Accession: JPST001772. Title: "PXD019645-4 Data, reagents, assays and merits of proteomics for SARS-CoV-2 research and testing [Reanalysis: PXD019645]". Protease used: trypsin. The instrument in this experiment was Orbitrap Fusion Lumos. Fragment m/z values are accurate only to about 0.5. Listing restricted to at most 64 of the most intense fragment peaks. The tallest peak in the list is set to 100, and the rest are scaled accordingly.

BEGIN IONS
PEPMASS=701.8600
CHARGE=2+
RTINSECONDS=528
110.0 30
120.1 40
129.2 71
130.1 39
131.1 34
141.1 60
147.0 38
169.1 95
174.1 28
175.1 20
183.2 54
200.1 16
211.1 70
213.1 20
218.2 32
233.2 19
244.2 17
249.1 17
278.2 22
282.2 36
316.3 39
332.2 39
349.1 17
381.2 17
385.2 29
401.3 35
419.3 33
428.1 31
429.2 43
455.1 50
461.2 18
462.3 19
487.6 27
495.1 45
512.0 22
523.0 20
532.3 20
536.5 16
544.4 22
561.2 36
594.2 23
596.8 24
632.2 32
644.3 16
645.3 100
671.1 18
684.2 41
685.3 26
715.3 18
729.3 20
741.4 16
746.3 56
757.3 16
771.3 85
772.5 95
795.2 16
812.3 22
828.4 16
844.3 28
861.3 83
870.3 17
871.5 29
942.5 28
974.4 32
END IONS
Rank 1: LPAFLDNHNYAK
Estimated confidence: 99%
Elemental formula: C65H95N17O18
Calculated monoisotopic mass: 1401.7041 Da
Error: +1.0 ppm
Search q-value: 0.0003
Neutral mass: 1401.705 Da
Residues the ladder does not order: none
Interpreted peaks: 645.3 y11 2+, 771.3 b7, 861.3 y7, 211.1 b2, 746.3 y6, 183.2 a2, 495.1 y4, 429.2 b4, 120.1 imm(F), 147.0 y1, 561.2 y9 2+, 282.2 b3, 632.2 y5, 974.4 y8, 218.2 y2, 110.0 imm(H), 844.3 y7-NH3, 487.6 y8 2+, 596.8 y10 2+, 381.2 y3, 200.1 y2-H2O